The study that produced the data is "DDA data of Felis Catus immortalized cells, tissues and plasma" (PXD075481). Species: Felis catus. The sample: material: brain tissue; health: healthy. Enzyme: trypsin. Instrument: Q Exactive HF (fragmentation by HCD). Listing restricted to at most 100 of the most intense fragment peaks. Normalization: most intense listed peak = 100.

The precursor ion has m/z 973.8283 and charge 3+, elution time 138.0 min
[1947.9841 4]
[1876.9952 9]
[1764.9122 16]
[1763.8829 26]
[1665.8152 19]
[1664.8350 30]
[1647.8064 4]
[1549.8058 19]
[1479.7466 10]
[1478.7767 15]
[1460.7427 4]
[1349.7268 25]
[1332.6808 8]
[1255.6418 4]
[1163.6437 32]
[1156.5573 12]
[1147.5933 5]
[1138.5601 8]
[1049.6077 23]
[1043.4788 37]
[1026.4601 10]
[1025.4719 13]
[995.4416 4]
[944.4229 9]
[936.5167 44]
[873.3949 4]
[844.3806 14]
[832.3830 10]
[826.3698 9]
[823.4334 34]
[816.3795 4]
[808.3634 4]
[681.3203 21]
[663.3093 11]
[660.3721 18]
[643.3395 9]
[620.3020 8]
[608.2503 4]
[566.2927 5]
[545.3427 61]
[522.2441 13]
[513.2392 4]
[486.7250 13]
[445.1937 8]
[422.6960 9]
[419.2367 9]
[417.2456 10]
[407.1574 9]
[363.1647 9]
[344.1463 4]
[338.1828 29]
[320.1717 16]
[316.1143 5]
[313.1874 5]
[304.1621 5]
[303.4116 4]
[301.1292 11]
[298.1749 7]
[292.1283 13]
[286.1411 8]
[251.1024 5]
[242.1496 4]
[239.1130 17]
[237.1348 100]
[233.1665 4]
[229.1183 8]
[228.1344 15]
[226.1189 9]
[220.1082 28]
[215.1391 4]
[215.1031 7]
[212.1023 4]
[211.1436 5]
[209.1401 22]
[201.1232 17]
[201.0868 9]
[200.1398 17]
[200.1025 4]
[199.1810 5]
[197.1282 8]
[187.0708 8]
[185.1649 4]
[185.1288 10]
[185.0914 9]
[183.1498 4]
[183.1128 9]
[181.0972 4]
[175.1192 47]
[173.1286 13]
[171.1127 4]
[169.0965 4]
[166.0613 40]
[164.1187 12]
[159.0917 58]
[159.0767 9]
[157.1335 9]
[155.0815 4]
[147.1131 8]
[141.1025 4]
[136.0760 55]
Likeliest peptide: VHTVEDYQAIVDAEWNILYDKLER, probability 0.99
Modified residues: none; Monoisotopic mass: 2918.4450 Da; Error: +6.2 ppm; Matched intensity: 80%; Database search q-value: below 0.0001; Protein match: T-complex protein 1 subunit eta (CCT7, A0ABI7X8I1); Organism: Felis catus; Neutral mass: 2918.463 Da; Residues the ladder does not order: V1-H2, V4-E5
Ion assignments: 136.0760 imm. Y; 157.1335 AI-CO internal; 159.0767 DA-CO internal; 159.0917 imm. W; 173.1286 TV-CO internal; 175.1192 y1; 183.1128 TV-H2O internal; 185.1288 AI internal; 187.0708 DA internal; 200.1025 QA internal; 200.1398 NI-CO internal; 201.0868 AE internal; 201.1232 TV internal; 209.1401 a2; 215.1031 VD internal; 228.1344 NI internal; 229.1183 VE internal; 237.1348 b2; 239.1130 HT internal; 286.1411 VDA internal; 292.1283 YQ internal; 301.1292 WN internal; 304.1621 y2; 313.1874 QAI internal; 316.1143 DAE internal; 320.1717 b3-H2O; 338.1828 b3; 344.1463 VED internal; 363.1647 YQA internal; 407.1574 DYQ internal; 417.2456 y3; 419.2367 b4-H2O; 422.6960 b7++; 445.1937 TVED internal; 486.7250 b8++; 513.2392 b9-H2O++; 522.2441 b9++; 545.3427 y4; 566.2927 b5; 643.3395 y5-NH3; 660.3721 y5; 663.3093 b6-H2O; 681.3203 b6; 823.4334 y6; 826.3698 b7-H2O; 844.3806 b7; 936.5167 y7; 1025.4719 b9-H2O; 1026.4601 b9-NH3; 1043.4788 b9; 1049.6077 y8; 1138.5601 b10-H2O; 1156.5573 b10; 1163.6437 y9; 1255.6418 b11; 1332.6808 y10-NH3; 1349.7268 y10; 1460.7427 y11-H2O; 1478.7767 y11; 1549.8058 y12; 1647.8064 y13-NH3; 1664.8350 y13; 1763.8829 y14; 1876.9952 y15